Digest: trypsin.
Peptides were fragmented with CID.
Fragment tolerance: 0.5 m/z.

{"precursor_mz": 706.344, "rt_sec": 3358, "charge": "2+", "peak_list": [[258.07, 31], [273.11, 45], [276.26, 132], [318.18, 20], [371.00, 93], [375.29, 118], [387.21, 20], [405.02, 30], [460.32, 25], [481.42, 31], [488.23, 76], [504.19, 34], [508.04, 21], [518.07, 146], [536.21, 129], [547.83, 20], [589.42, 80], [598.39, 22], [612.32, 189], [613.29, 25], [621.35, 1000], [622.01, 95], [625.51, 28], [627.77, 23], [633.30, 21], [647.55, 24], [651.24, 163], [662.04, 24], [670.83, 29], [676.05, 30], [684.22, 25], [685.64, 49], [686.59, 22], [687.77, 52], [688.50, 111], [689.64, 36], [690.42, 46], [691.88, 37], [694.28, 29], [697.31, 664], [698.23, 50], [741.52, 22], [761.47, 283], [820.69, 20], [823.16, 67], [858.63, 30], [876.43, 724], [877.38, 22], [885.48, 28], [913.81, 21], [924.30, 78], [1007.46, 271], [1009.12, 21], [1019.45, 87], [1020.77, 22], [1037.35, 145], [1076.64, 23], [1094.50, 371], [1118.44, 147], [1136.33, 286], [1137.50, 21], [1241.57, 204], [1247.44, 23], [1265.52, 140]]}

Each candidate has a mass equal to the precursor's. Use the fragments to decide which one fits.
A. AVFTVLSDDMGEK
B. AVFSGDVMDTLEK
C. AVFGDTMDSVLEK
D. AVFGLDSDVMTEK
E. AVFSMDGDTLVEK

E, that is, AVFSMDGDTLVEK. Per candidate, the matched b and y ions number 11 for A, 13 for B, 14 for C, 16 for D and 22 for E.

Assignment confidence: 99%
Annotated peaks: 258.07 y2-H2O | 276.26 y2 | 318.18 b3 | 375.29 y3 | 387.21 b4-H2O | 405.02 b4 | 488.23 y4 | 504.19 y9^2 | 518.07 b5-H2O | 536.21 b5 | 547.83 y10^2 | 589.42 y5 | 612.32 y11-H2O^2 | 621.35 y11^2 | 633.30 b6-H2O | 651.24 b6 | 670.83 y12^2 | 697.31 p-H2O^2 | 761.47 y7 | 823.16 b8 | 876.43 y8 | 877.38 y8 iso1 | 924.30 b9 | 1007.46 y9 | 1019.45 b10-H2O | 1037.35 b10 | 1094.50 y10 | 1118.44 b11-H2O | 1136.33 b11 | 1137.50 b11 iso1 | 1241.57 y11 | 1247.44 b12-H2O | 1265.52 b12